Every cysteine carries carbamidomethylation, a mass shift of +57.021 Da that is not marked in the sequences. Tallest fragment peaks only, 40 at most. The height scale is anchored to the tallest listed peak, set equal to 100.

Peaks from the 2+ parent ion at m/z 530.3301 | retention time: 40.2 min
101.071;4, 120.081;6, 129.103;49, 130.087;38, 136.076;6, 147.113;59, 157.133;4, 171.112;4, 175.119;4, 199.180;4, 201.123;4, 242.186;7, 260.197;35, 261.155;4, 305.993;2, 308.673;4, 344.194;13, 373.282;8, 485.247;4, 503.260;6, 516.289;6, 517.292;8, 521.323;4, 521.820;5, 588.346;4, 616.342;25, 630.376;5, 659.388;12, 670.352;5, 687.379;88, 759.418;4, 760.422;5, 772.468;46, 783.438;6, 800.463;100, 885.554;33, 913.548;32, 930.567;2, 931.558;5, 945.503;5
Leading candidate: RTSASLALLK
P(correct): 0.99
Precursor error: +0.8 ppm
Explained intensity: 88%
Backbone bonds with an ion: 5 of 9
Source protein: serine-type D-Ala-D-Ala carboxypeptidase (CD630_21410, Q185T0)
Location: 281-290
Protein's organism: Clostridioides difficile
Neutral mass: 1058.646 Da
What each peak is: b8 (800.463), b7 (687.379), y1 (147.113), y1-18 (129.103), a8 (772.468), y1-17 (130.087), y2 (260.197), a9 (885.554), b9 (913.548), b6 (616.342), b7^2+ (344.194), a7 (659.388), y3 (373.282), y2-18 (242.186), b5 (503.260), b8-17 (783.438), b7-17 (670.352), parent-17^2+ (521.820), a6 (588.346), internal SL (201.123), parent-18^2+ (521.323), b5-18 (485.247), b6^2+ (308.673)

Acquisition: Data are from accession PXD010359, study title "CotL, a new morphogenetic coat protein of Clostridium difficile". Source organism: Clostridioides difficile 630. Sample details: strain: 630; material: spores; extract: total spore proteins, urea 8 M. The protein sample was treated with trypsin for digestion. Fragmentation: HCD; instrument: Q Exactive HF.